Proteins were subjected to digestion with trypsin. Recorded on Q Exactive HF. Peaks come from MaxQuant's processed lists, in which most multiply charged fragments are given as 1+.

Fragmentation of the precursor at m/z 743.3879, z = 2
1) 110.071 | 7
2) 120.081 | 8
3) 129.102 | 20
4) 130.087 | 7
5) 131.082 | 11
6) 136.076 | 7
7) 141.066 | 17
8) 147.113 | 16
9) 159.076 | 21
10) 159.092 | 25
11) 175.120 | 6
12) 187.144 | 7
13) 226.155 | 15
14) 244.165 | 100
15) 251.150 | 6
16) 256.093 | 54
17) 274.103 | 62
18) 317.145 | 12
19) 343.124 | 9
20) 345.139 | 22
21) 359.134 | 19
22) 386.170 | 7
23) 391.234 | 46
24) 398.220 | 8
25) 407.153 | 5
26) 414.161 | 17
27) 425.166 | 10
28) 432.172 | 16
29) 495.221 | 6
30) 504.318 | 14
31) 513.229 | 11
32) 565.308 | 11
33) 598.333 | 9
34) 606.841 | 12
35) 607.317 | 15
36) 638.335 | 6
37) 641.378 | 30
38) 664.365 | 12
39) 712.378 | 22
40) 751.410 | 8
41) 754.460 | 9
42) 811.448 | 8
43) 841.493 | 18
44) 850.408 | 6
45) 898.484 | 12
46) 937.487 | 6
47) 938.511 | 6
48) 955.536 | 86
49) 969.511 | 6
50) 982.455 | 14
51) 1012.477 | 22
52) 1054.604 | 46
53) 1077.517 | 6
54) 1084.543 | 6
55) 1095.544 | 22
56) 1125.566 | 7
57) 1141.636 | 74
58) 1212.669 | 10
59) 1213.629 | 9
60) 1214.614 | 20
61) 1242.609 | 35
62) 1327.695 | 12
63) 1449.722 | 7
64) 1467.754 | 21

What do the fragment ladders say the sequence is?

The precursor's neutral mass is 1484.761 Da, given m/z 743.3879 and charge 2+.

The y-ion series, read from the C-terminus, with a start of 19.018 (water plus a proton):
y1 147.113: +128.095 = K
y2 244.165: +97.052 = P
y3 391.234: +147.069 = F
y4 504.318: +113.084 = L/I
y5 641.378: +137.060 = H
y6 754.460: +113.082 = L/I
y7 841.493: +87.033 = S
y8 955.536: +114.043 = N
y9 1054.604: +99.068 = V
y10 1141.636: +87.032 = S
y11 1212.669: +71.033 = A
y12 1327.695: +115.026 = D
From the final y ion to the whole peptide (MH+): 158.07 = a gap (could be A + S, or G + T, in either order)

Here is the b series, read from the N-terminus and starting from a proton (1.007):
b2 159.076: +158.069 = a gap (could be A + S, or G + T, in either order)
b3 274.103: +115.027 = D
b4 345.139: +71.036 = A
b5 432.172: +87.033 = S
b? 982.455: +550.283 = an unresolved gap
b? 1095.544: +113.089 = L/I
b? 1242.609: +147.065 = F
Last b ion to MH+ minus water: 225.15 = a gap (could be K + P, in either order)

Partial sequence: [158.069]DASVNSLHLFPK. I and L are not distinguished.

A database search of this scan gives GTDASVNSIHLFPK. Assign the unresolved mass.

158.069: GT, 158.069 by calculation
The whole peptide comes to 1484.762 Da, against 1484.761 measured.

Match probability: 99%
Fragment annotation: 110.071 = imm. H, 120.081 = imm. F, 129.102 = y(1)-H2O, 130.087 = y(1)-NH3, 131.082 = a(2), 141.066 = b(2)-H2O, 147.113 = y(1), 159.076 = b(2), 226.155 = y(2)-H2O, 244.165 = y(2), 251.150 = internal-IH, 256.093 = b(3)-H2O, 274.103 = b(3), 317.145 = a(4), 345.139 = b(4), 391.234 = y(3), 398.220 = internal-HLF, 414.161 = b(5)-H2O, 432.172 = b(5), 504.318 = y(4), 513.229 = b(6)-H2O, 606.841 = y(11)^2, 641.378 = y(5), 754.460 = y(6), 841.493 = y(7), 938.511 = y(8)-NH3, 955.536 = y(8), 982.455 = b(10), 1054.604 = y(9), 1095.544 = b(11), 1141.636 = y(10), 1212.669 = y(11), 1214.614 = a(12), 1242.609 = b(12), 1327.695 = y(12)